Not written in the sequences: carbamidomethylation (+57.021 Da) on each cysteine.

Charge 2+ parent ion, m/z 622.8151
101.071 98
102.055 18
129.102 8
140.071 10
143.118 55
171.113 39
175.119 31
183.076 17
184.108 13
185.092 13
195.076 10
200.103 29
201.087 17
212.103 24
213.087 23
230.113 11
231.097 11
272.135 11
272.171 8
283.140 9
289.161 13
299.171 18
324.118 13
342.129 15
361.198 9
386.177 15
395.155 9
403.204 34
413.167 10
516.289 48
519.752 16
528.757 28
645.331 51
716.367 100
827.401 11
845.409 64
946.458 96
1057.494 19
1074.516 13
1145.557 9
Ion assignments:
mz,ion
175.119,y1
289.161,y2
403.204,y3
516.289,y4
645.331,y5
716.367,y6
845.409,y7
946.458,y8
1074.516,y9
1145.557,y10
171.113,b2
299.171,b3
272.135,y2-NH3
386.177,y3-NH3
827.401,y7-H2O
1057.494,y9-NH3
528.757,y9-H2O++
143.118,a2
183.076,internal EA-H2O
200.103,internal AQ
201.087,internal EA
212.103,internal QT-H2O
213.087,internal TE-H2O
230.113,internal QT
231.097,internal TE
101.071,imm. Q
102.055,imm. E
Hits: {"VAQTEAEINNR": "99%"}
Calculated mass: 1243.6157 Da | Error: -0.0 ppm | Cleavages seen: 10 of 10 | Precursor neutral mass: 1243.616 Da | Order taken from the database: none

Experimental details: Sample: Synechococcus elongatus PCC 7942 = FACHB-805. The protease here was trypsin. Instrument of acquisition: Q Exactive.